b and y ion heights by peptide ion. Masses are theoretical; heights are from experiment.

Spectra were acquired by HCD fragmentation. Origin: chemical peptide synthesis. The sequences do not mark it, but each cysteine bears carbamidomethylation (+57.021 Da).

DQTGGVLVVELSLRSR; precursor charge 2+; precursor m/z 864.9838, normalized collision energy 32
175.119,8 = y1
244.093,10 = b2
262.151,3 = y2
345.140,2 = b3
418.252,1 = y3
459.183,4 = b5
480.285,1 = y8++
529.819,2 = y9++
558.252,5 = b6
586.362,5 = y10++
618.368,1 = y5
635.896,2 = y11++
664.406,5 = y12++
671.336,3 = b7
692.917,6 = y13++
731.452,6 = y6
743.441,10 = y14++
770.404,3 = b8
807.470,100 = y15++
860.495,3 = y7
869.473,2 = b9
959.563,6 = y8
1058.632,5 = y9
1171.716,5 = y10
1198.631,1 = b12
1384.827,2 = y13
1485.875,2 = y14
1554.849,2 = b15

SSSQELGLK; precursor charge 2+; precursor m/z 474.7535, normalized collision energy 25
147.113,11 = y1
175.071,41 = b2
260.197,4 = y2
262.103,1 = b3
317.218,18 = y3
344.205,4 = y6++
387.721,26 = y7++
390.162,1 = b4
430.302,14 = y4
431.237,12 = y8++
519.205,1 = b5
559.345,28 = y5
632.289,1 = b6
687.404,28 = y6
689.310,1 = b7
774.436,100 = y7
802.394,1 = b8
861.468,11 = y8

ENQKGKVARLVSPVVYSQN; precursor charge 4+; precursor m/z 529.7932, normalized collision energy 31
133.061,71 = y1
244.093,21 = b2
261.119,7 = y2
348.151,3 = y3
372.151,1 = b3
437.589,4 = b12+++
469.940,13 = b13+++
502.963,8 = b14+++
506.288,1 = b9++
511.215,1 = y4
535.986,5 = b15+++
562.830,1 = b10++
590.340,2 = b16+++
612.365,5 = b11++
619.351,2 = b17+++
655.881,18 = b12++
662.037,1 = b18+++
685.363,1 = b6
704.407,3 = b13++
753.941,100 = b14++
803.475,86 = b15++
885.007,8 = b16++
928.523,2 = b17++
1223.722,1 = b11
1310.754,1 = b12

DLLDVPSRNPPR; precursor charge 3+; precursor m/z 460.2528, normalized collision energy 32
175.119,6 = y1
229.118,22 = b2
272.172,1 = y2
320.188,1 = y5++
342.202,2 = b3
363.704,1 = y6++
369.224,5 = y3
412.230,25 = y7++
457.229,1 = b4
461.764,100 = y8++
483.267,3 = y4
519.278,55 = y9++
554.293,2 = b10++
556.298,1 = b5
575.820,73 = y10++
726.401,1 = y6
823.453,1 = y7

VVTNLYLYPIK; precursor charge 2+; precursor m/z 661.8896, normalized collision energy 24
147.113,26 = y1
199.144,62 = b2
300.192,16 = b3
357.250,50 = y3
520.313,40 = y4
527.319,10 = b5
562.821,19 = y9++
633.397,21 = y5
796.460,59 = y6
909.544,28 = y7
1023.587,22 = y8
1124.635,100 = y9

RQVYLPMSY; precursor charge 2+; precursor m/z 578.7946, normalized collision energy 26
182.081,36 = y1
269.113,70 = y2
274.153,1 = b4++
285.167,1 = b2
330.695,8 = b5++
379.221,33 = b6++
384.235,4 = b3
400.154,2 = y3
444.742,3 = b7++
488.258,7 = b8++
497.206,44 = y4
547.299,12 = b4
610.291,4 = y5
660.383,100 = b5
757.436,1 = b6
773.354,1 = y6
888.476,49 = b7
975.508,17 = b8

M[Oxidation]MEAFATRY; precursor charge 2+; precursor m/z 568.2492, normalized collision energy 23
182.081,7 = y1
279.083,60 = b2
338.182,8 = y2
408.126,50 = b3
439.230,18 = y3
477.712,29 = b8++
479.163,30 = b4
494.731,2 = y8++
510.267,52 = y4
626.231,12 = b5
657.336,62 = y5
697.268,5 = b6
728.373,94 = y6
798.316,2 = b7
857.415,100 = y7
954.417,2 = b8
988.456,15 = y8

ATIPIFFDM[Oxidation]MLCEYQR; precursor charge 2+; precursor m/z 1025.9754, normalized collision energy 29
173.092,6 = b2
175.119,8 = y1
303.178,15 = y2
383.229,6 = b4
466.241,19 = y3
595.283,15 = y4
755.314,42 = y5
778.323,15 = y11++
868.398,31 = y6
883.391,100 = y13++
999.439,17 = y7
1146.474,27 = y8
1261.501,37 = y9
1408.569,35 = y10
1555.638,39 = y11
1765.775,14 = y13

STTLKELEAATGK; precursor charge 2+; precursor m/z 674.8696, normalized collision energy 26
147.113,25 = y1
189.087,15 = b2
204.134,57 = y2
290.135,33 = b3
305.182,60 = y3
376.219,25 = y4
403.219,23 = b4
447.256,41 = y5
451.745,2 = b8++
473.764,26 = y9++
487.264,5 = b9++
522.782,3 = b10++
530.306,30 = y10++
531.314,7 = b5
573.306,4 = b11++
576.299,31 = y6
580.830,100 = y11++
631.354,24 = y12++
660.356,30 = b6
689.383,43 = y7
773.440,14 = b7
818.425,97 = y8
902.483,20 = b8
946.520,79 = y9
973.520,13 = b9
1044.557,20 = b10
1059.604,22 = y10
1145.605,15 = b11
1160.652,15 = y11
1202.626,5 = b12

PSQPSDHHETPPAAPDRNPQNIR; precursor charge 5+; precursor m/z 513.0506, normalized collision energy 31
175.119,3 = y1
185.092,2 = b2
288.203,1 = y2
313.151,3 = b3
314.182,4 = y5++
370.532,27 = y9+++
371.204,5 = y6++
372.828,2 = b10+++
394.211,2 = y10+++
402.246,4 = y3
405.179,6 = b11+++
410.203,1 = b4
437.530,1 = b12+++
443.694,1 = b8++
449.254,8 = y7++
450.241,2 = y12+++
461.209,1 = b13+++
482.592,5 = y13+++
484.888,1 = b14+++
506.768,9 = y8++
508.215,2 = b9++
530.305,1 = y4
555.294,100 = y9++
558.739,12 = b10++
590.813,16 = y10++
607.265,5 = b11++
612.262,1 = b6
626.331,13 = y11++
650.661,1 = y17+++
655.792,2 = b12++
674.858,11 = y12++
691.310,11 = b13++
723.384,2 = y13++
726.829,1 = b14++
741.400,1 = y6
749.321,1 = b7
750.365,1 = y20+++
773.908,1 = y14++
838.429,1 = y15++
1015.423,1 = b9
1116.470,2 = b10

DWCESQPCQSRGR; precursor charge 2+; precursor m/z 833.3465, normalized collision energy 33
175.119,3 = y1
232.140,5 = y2
302.114,8 = b2
430.711,5 = y7++
462.144,6 = b3
494.741,3 = y8++
538.257,17 = y9++
591.187,4 = b4
602.778,3 = y10++
678.219,2 = b5
682.793,7 = y11++
775.833,100 = y12++
806.277,2 = b6
860.416,6 = y7
1075.506,3 = y9
1434.552,1 = b11
1491.574,1 = b12